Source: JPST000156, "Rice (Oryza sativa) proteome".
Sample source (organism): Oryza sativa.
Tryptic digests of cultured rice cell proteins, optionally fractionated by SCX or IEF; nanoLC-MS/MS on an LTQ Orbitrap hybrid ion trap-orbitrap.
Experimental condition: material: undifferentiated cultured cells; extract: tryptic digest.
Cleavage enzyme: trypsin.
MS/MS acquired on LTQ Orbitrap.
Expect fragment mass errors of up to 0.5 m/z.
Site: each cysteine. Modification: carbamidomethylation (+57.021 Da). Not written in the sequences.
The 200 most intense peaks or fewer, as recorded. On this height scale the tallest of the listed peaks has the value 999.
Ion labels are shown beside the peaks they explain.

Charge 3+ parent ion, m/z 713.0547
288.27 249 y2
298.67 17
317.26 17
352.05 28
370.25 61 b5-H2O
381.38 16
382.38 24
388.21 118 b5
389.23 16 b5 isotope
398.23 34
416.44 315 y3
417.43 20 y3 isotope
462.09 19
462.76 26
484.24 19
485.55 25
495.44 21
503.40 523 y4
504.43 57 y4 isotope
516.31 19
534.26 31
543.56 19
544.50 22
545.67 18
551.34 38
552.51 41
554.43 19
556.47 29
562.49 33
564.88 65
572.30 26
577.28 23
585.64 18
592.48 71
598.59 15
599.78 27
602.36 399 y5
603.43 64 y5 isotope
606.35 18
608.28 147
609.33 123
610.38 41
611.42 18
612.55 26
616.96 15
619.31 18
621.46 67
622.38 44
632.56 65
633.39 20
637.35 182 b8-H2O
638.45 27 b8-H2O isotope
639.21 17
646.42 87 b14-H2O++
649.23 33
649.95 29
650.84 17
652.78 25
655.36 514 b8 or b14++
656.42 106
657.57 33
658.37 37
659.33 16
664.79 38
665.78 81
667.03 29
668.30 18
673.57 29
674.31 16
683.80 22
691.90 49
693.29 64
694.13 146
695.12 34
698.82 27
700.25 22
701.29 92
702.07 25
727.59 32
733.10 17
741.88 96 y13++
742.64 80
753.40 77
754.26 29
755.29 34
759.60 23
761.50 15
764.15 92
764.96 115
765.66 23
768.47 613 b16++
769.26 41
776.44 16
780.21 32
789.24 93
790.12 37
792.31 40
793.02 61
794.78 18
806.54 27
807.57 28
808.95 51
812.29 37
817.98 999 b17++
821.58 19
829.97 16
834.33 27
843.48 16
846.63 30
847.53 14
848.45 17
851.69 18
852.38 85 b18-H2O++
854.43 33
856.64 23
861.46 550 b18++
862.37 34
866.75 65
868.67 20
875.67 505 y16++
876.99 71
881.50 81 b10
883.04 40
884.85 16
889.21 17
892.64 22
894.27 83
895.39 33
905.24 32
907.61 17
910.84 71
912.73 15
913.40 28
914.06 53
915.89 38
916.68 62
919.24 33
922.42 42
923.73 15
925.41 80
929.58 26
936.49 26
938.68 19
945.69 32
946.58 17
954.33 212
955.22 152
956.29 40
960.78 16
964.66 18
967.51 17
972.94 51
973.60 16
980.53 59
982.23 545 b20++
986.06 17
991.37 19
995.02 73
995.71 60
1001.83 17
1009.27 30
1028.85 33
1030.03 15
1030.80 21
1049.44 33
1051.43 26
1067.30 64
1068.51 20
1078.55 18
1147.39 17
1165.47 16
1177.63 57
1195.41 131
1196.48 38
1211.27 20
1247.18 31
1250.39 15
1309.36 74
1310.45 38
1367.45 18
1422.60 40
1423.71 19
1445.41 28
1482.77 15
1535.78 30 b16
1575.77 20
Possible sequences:
1. TGSAAPAVPEGIEELLVSQLR: very high, 98%
Mods: none; Molecular formula: C93H157N25O32; Mass error: -0.2 ppm; Share of listed intensity explained: 50%; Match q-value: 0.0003; From protein: HECT-type E3 ubiquitin transferase (OsJ_35924, B9GCX0); Location: 2529-2549; Organism: Oryza sativa